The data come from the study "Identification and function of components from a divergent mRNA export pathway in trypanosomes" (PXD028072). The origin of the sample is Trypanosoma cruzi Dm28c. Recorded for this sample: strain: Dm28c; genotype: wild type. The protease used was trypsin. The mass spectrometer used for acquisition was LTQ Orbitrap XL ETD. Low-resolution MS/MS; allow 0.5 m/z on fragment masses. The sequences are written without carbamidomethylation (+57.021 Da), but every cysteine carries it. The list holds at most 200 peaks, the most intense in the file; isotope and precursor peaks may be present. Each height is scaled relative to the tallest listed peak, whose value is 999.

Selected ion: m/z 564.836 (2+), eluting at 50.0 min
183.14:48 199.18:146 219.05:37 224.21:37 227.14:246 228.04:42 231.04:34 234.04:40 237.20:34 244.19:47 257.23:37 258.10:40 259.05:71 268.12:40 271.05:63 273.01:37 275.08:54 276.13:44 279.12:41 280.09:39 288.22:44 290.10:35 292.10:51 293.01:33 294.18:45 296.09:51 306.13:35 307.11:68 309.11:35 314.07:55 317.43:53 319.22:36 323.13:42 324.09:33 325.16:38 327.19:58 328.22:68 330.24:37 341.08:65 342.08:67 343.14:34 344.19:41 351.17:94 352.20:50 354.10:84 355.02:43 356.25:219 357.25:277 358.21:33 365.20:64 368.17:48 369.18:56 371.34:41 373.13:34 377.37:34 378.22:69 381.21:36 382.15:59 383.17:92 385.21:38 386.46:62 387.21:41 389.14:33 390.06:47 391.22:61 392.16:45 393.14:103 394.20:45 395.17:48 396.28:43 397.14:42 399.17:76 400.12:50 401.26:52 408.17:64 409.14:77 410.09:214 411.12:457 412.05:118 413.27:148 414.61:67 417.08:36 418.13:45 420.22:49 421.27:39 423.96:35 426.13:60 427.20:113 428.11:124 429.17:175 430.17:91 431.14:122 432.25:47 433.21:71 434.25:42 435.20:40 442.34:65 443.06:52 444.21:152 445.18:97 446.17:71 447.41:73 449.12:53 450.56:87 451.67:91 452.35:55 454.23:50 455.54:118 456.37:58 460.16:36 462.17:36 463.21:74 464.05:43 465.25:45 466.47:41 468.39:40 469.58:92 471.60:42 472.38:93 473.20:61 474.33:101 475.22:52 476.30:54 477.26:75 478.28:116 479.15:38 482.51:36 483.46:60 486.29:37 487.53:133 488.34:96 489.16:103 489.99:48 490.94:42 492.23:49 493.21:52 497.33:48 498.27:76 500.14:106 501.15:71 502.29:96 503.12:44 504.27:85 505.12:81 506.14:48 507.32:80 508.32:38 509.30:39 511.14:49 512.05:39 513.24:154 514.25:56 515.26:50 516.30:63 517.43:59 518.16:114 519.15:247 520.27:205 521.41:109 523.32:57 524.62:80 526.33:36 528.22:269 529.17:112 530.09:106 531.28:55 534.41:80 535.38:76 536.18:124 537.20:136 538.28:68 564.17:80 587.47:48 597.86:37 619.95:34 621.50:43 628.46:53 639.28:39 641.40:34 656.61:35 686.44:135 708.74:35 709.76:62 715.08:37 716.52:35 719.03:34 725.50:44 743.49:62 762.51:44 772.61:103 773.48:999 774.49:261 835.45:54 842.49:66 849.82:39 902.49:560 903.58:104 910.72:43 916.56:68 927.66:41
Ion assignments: y2 +PK 244.19; y3 +L 357.25; y5 +GV 513.24; y7 +PY 773.48; y8 +E 902.49; b2 +LL 227.14; b3 +E 356.25; a2 199.18; a3 328.22; y3 13C 358.21; y5 13C 514.25; y7 13C 774.49; y8 13C 903.58
Leading candidate: LLEPYGVLPK
Certainty: 95%
Modified residues: none
Molecular formula: C55H89N11O14
Explained intensity: 20%
Bond coverage: 5 of 9
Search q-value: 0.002
Organism: Trypanosoma cruzi
Precursor neutral mass: 1127.657 Da
Residues the ladder does not order: P4-Y5, G6-V7, P9-K10